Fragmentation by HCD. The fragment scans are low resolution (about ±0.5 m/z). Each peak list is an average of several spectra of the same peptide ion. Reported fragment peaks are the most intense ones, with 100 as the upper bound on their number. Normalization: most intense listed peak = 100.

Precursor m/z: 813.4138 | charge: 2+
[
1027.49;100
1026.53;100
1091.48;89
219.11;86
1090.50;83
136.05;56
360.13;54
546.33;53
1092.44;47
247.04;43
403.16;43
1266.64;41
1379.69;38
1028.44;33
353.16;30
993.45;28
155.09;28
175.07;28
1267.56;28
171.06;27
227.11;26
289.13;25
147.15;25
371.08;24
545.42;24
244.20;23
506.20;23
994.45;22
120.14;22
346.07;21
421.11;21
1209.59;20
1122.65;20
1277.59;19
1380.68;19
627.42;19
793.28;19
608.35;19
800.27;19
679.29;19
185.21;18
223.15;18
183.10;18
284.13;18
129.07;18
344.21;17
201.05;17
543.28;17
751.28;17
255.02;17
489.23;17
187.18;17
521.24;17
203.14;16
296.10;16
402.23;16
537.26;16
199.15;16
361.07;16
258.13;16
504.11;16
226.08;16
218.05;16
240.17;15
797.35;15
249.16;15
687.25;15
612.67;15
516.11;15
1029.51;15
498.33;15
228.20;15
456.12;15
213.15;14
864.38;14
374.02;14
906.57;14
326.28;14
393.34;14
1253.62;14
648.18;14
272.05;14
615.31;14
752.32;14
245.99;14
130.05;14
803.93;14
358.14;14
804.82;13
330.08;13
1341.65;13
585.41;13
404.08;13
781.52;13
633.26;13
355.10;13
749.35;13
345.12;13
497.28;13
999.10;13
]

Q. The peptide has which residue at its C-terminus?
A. Lysine, i.e. K.

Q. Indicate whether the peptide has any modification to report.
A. Yes, this peptide carries oxidation on M1.

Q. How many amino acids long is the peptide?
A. 15 amino acid residues.

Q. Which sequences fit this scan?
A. M[Oxidation]VLGSESINASQFVK - firm, 99%

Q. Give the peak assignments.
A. 129.07 y1-H2O, 147.15 y1, 219.11 a2, 245.99 y2, 247.04 b2, 360.13 b3, 361.07 b3 iso1, 393.34 y3, 497.28 y9(2+), 504.11 b5, 521.24 y4, 608.35 y5, 615.31 b6-H2O, 633.26 b6, 679.29 y6, 793.28 y7, 906.57 y8, 993.45 y9, 994.45 y9 iso1, 1122.65 y10, 1209.59 y11, 1266.64 y12, 1267.56 y12 iso1, 1379.69 y13